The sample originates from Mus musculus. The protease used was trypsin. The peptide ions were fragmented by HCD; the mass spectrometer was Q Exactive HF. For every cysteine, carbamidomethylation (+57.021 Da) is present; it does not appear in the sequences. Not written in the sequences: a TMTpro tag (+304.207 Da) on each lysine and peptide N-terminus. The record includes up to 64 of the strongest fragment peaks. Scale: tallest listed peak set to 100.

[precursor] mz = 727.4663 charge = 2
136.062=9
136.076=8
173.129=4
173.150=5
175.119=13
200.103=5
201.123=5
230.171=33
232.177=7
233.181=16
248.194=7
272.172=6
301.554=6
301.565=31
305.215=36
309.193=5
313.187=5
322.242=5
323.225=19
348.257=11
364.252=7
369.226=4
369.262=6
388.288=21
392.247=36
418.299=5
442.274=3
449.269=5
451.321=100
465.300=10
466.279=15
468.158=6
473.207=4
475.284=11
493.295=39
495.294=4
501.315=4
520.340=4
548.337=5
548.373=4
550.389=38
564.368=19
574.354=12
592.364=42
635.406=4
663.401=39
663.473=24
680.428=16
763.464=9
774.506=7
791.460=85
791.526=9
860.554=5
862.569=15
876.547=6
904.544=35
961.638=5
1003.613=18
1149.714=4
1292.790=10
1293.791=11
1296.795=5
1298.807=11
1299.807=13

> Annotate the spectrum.
451.321 y1 +K
550.389 y2 +V
663.473 y3 +L
791.526 y4 +Q
862.569 y5 +A
961.638 y6 +V
392.247 b1 +S
493.295 b2 +T
592.364 b3 +V
663.401 b4 +A
791.460 b5 +Q
904.544 b6 +L
1003.613 b7 +V
774.506 y4-NH3
475.284 b2-H2O
574.354 b3-H2O
364.252 a1
465.300 a2
564.368 a3
635.406 a4
763.464 a5
876.547 a6
173.129 internal-TV-CO
200.103 internal-AQ
201.123 internal-TV
313.187 internal-AQL
305.215 tag ion

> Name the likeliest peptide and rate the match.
{"STVAQLVK": "confident"}

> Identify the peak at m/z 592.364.
m/z 592.364 is b3: the first 3 residues (STV), charge 1+.

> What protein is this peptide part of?
ATP synthase F(1) complex subunit alpha, mitochondrial (Atp5f1a, Q03265), residues 254 to 261.

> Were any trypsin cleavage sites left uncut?
There are none.

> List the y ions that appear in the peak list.
y1, y2, y3, y4, y5 and y6.